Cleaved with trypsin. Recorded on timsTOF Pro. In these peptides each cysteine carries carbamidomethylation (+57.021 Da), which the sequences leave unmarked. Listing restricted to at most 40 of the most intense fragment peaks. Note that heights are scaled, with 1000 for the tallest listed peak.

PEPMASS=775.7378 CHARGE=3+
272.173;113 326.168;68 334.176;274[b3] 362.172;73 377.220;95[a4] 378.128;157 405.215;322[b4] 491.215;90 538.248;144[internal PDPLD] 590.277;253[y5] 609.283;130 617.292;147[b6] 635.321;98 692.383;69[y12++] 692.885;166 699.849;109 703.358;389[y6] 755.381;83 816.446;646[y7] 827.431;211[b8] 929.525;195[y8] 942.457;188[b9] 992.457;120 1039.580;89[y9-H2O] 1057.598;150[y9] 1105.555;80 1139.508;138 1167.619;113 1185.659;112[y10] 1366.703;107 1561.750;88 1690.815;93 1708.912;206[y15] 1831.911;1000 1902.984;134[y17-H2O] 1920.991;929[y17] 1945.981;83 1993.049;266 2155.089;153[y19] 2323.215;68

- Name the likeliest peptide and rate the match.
  #1 AVYAPDPLDPTQQILIEEGQK	firm, 99%